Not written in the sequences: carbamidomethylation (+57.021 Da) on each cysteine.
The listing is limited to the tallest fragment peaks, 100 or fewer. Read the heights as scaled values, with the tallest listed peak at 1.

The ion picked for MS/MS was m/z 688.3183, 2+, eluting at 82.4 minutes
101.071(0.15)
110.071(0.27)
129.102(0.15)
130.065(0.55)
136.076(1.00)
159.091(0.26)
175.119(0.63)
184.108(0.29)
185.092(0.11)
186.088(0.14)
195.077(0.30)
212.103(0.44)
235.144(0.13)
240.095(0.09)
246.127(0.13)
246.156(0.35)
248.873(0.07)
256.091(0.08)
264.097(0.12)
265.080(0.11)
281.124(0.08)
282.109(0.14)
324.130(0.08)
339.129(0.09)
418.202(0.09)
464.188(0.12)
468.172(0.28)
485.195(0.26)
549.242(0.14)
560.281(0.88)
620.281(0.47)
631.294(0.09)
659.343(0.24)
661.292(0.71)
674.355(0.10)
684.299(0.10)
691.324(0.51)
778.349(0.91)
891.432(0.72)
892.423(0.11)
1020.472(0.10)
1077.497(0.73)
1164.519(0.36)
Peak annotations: 101.071 = imm Q | 175.119 = y1 | 184.108 = a2 | 185.092 = PS internal | 195.077 = b2-NH3 | 212.103 = b2 | 281.124 = b3-H2O | 282.109 = b3-NH3 | 339.129 = b4-NH3 | 418.202 = y3 | 468.172 = b5-NH3 | 485.195 = b5 | 549.242 = y4 | 620.281 = y5 | 631.294 = y12^2 | 691.324 = y6 | 778.349 = y7 | 891.432 = y8 | 1020.472 = y9 | 1077.497 = y10 | 1164.519 = y11
Matches:
1) NPSGELSAAMQDR [almost certain]
Calculated mass: 1374.6198 Da; Precursor mass error: +1.6 ppm; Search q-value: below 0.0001; Source protein: NADH dehydrogenase [ubiquinone] 1 alpha subcomplex subunit 10, mitochondrial (nuo-4, Q21233); Precursor neutral mass: 1374.622 Da; Stretches of unproven order: Q11-D12

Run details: Source species: Caenorhabditis elegans. The study asks how C. elegans encodes a learned salt concentration, and seeks neuronal targets of the kinase PKC-1. Neuron-specific proteins were biotinylated by pan-neuronal TurboID and enriched with streptavidin. Total and phosphopeptide profiles were then compared between pkc-1 loss-of-function mutants and worms expressing gain-of-function pkc-1 pan-neuronally, in triplicate. Conditions of this sample: material: whole animals, neuronal proteins labelled by TurboID; genotype: pan-neuronal pkc-1(A160E) gain of function; pan-neuronal TurboID; time: young adult; extract: streptavidin-enriched proteins, total peptides. The proteins underwent trypsin digestion. Fragmentation by HCD; spectra measured on Q Exactive HF.